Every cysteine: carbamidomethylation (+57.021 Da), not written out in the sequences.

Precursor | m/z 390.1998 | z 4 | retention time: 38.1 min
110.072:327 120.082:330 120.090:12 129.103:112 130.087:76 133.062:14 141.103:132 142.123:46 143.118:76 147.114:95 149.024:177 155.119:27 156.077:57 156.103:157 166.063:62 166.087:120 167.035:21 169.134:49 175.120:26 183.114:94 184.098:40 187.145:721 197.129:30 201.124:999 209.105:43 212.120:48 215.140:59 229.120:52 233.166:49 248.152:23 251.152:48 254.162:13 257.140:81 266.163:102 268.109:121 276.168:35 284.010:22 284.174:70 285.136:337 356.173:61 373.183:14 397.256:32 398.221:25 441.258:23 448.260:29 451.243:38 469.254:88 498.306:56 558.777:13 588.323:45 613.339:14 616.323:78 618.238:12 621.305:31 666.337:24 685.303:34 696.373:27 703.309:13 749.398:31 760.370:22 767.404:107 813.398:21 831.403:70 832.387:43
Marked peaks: {"147.11": "y1 +K", "284.17": "y2 +H", "397.26": "y3 +L", "498.31": "y4 +T", "613.34": "y5 +D", "760.37": "y6 +M(+15.99)", "831.40": "y7 +A", "229.12": "b2 +DI", "129.10": "y1-18", "130.09": "y1-17", "266.16": "y2-18", "696.37": "y6-64", "767.40": "y7-64", "813.40": "y7-18", "201.12": "a2", "356.17": "internal FHA", "398.22": "internal LFH", "110.07": "imm H", "120.08": "imm F"}
Peptide: DITLFHAM(+15.99)DTLHK, probability 99%
Modifications: oxidation on M8
Calculated mass: 1556.7657 Da
Precursor mass error: +2.8 ppm
Matched intensity: 44%
Backbone bonds with an ion: 8 of 12
Protein: Metastasis-associated protein MTA1 (MTA1, Q13330)
Location: 248-260
Taxon: Homo sapiens
Order taken from the database: D1-I2, T3-H6

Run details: The analysed material came from Homo sapiens. Peptides were generated by digestion with trypsin. The fragments were produced by HCD.